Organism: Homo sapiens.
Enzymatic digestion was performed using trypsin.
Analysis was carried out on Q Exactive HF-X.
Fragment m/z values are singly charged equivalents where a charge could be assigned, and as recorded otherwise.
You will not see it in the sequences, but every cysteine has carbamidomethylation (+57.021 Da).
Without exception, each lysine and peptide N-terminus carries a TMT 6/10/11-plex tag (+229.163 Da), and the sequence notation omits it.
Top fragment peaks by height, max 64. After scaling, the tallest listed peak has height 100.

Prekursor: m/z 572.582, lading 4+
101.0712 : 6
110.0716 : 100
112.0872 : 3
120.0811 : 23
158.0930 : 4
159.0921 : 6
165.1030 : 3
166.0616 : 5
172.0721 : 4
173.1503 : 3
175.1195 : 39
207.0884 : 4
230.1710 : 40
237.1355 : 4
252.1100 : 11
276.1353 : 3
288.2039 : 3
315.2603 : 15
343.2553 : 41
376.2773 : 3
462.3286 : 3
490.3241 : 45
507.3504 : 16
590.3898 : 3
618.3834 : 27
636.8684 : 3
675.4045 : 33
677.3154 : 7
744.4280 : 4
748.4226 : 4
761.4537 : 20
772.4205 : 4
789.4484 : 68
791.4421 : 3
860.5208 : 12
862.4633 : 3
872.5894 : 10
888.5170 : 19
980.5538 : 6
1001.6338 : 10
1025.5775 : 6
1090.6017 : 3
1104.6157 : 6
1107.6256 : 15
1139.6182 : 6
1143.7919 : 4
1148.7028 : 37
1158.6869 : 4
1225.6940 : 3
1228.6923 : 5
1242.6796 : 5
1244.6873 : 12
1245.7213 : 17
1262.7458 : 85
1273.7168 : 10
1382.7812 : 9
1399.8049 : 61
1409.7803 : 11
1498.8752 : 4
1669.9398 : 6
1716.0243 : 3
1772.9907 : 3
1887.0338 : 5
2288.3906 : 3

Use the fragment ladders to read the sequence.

The precursor ion at m/z 572.582 carries charge 4+, so its neutral mass is 2286.299 Da.

Take water plus a proton (19.018) as the start and read the y series from the C-terminus:
y1 175.1195: +156.1017 = R
y2 288.2039: +113.0844 = L/I
y? 872.5894: +584.3855 = unidentified residues
y? 1001.6338: +129.0444 = E
y? 1148.7028: +147.0690 = F
y? 1262.7458: +114.0430 = N
y? 1399.8049: +137.0591 = H
y? 1498.8752: +99.0703 = V
y? 1669.9398: +171.0646 = possibly G + N (order not shown)
Difference between MH+ and the last y ion: 617.37 = unidentified residues

The b ions, taken from the N-terminus, build up from a proton (1.007):
b1 343.2553: +342.2480 = L/I with the terminal +229.16
b2 490.3241: +147.0688 = F
b3 618.3834: +128.0593 = Q
b4 675.4045: +57.0211 = G
b5 789.4484: +114.0439 = N
b6 888.5170: +99.0686 = V
b7 1025.5775: +137.0605 = H
b8 1139.6182: +114.0407 = N
b? 1772.9907: +633.3725 = unidentified residues
b? 1887.0338: +114.0431 = N
The gap from the last b ion to the whole peptide (MH+, less water) is 382.26, which corresponds to unidentified residues

Between the cleavages of b 1772.9907 and y 872.5894, by the precursor mass: 357.27 = K(+229.16)
Between the cleavages of b 1887.0338 and y 288.2039, by the precursor mass: 113.08 = L/I

Peptide matched to the spectrum: IFQGNVHNFEKNLLR, computed mass 2286.300 Da. The masses do not tell L from I, so that choice is not read from the ladders.

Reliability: 99%
Peak annotations: Q immonium (101.0712), H immonium (110.0716), R-NH3 immonium (112.0872), F immonium (120.0811), y(1)-NH3 (158.0930), int(GN) (172.0721), y(1) (175.1195), cleaved tag (230.1710), int(VH) (237.1355), int(HN) (252.1100), int(FQ) (276.1353), y(2) (288.2039), a(1) (315.2603), b(1) (343.2553), a(2) (462.3286), b(2) (490.3241), a(3) (590.3898), b(3) (618.3834), b(4) (675.4045), int(NFEK) (748.4226), a(5) (761.4537), b(5)-NH3 (772.4205), b(5) (789.4484), a(6) (860.5208), y(5) (872.5894), b(6) (888.5170), y(6) (1001.6338), b(7) (1025.5775), b(8) (1139.6182), y(7) (1148.7028), y(8)-NH3 (1245.7213), y(8) (1262.7458), y(9)-NH3 (1382.7812), y(9) (1399.8049), y(10) (1498.8752), y(12) (1669.9398), b(11) (1772.9907), b(12) (1887.0338)